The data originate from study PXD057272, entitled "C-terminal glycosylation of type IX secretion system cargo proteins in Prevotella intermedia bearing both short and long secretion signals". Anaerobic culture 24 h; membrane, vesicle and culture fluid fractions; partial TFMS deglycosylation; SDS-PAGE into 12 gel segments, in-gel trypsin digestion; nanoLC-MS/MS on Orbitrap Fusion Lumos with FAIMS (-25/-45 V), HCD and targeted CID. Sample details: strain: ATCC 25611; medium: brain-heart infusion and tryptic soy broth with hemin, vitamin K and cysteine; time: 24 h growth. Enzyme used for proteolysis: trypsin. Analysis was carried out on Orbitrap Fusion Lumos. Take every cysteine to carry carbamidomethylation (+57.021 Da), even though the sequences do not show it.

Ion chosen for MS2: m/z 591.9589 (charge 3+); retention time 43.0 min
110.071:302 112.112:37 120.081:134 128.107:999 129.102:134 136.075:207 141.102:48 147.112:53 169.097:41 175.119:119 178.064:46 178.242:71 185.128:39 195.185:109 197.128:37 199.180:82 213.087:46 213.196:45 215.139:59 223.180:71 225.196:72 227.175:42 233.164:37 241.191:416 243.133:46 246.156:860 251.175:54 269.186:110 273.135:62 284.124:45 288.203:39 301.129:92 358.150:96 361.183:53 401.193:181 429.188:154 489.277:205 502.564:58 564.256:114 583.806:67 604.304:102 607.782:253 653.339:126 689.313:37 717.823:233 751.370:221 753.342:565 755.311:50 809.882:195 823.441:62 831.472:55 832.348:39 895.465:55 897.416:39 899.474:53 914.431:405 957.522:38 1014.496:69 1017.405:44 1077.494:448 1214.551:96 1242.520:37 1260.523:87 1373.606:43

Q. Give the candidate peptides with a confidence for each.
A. {"[Acetyl]-LLAGYHYYFDKDAR": 0.85}

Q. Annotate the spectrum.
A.
128.107  a1
246.156  y2
753.342  y12^2
1077.494  y8
241.191  a2
914.431  y7
110.071  Imm-H
607.782  y9^2
717.823  y11^2
751.370  y6
136.075  Imm-Y
489.277  y4
809.882  y13^2
429.188  internal AGYH
120.081  Imm-F
175.119  y1
269.186  b2
604.304  y5
358.150  internal GYH
1214.551  y9
301.129  internal YH
273.135  internal YH-CO
502.564  y12^3
251.175  b2-H2O
361.183  y3
897.416  y7-NH3
185.128  internal LA
689.313  y10^2